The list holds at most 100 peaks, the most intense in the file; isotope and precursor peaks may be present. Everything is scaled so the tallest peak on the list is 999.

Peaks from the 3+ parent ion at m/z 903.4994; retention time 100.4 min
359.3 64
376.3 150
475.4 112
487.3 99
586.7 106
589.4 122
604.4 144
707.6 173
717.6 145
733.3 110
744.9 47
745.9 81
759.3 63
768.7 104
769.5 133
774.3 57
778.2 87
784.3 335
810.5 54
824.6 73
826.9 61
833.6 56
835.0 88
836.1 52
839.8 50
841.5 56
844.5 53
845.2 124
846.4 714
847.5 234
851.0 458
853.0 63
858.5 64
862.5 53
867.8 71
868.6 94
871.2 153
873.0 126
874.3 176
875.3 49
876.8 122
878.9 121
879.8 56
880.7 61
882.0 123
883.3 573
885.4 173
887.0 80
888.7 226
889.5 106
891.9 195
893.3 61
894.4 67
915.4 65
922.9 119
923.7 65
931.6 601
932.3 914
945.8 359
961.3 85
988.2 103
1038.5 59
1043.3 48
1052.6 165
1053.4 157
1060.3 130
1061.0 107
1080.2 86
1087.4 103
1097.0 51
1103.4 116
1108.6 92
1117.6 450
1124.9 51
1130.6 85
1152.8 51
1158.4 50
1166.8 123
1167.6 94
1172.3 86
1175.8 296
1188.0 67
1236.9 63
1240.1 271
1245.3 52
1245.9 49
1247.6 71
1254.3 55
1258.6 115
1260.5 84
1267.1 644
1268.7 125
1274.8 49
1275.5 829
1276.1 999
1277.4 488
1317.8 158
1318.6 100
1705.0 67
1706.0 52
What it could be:
#1 [TMT6plex]-ETEGLRQEMSK[TMT6plex]DLEEVK[TMT6plex] [confident]
Modified residues: a TMT 6/10/11-plex tag on the N-terminus, a TMT 6/10/11-plex tag on K11 and a TMT 6/10/11-plex tag on K17; Elemental formula: C107[13C]12H201N26[15N]3O39S; Calculated monoisotopic mass: 2707.4671 Da; Error: +3.4 ppm; Bonds covered: 12 of 16; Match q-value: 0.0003; Source protein: Apolipoprotein A-I (APOA1, P02647); Position in protein: 102-118; Neutral mass: 2707.476 Da; Order not shown by the fragments: T2-E3, G4-L5, M9-K11
Peaks accounted for: 376.3 [y1 +K[TMT6plex]], 475.4 [y2 +V], 604.4 [y3 +E], 733.3 [y4 +E], 846.4 [y5 +L], 961.3 [y6 +D], 833.6 [y10^2], 1061.0 [y14^2], 707.6 [y14^3], 1175.8 [y16^2 +TE], 784.3 [y16^3], 589.4 [b3 +[TMT6plex]-ETE], 759.3 [b5 +GL], 915.4 [b6 +R], 586.7 [b8^2 +QE], 874.3 [b11^2 +MSK[TMT6plex]], 932.3 [b12^2 +D], 1117.6 [b15^2 +LEE], 824.6 [y10-18^2], 888.7 [y11-18^2], 922.9 [b12-18^2], 1108.6 [b15-18^2], 1166.8 [y16-18^2 or b16^2], 847.5 [y5+i]

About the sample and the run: The sample was obtained from Homo sapiens. Experimental condition: run type: fraction series; material: hiPSC-derived pancreatic endocrine cells and adult pancreatic islets (mixed in TMT pool); extract: basic pH reversed-phase peptide fraction. The protein sample was treated with trypsin for digestion. The measurements used Orbitrap Fusion as the mass spectrometer and CID for fragmentation. Expect fragment mass errors of up to 0.5 m/z.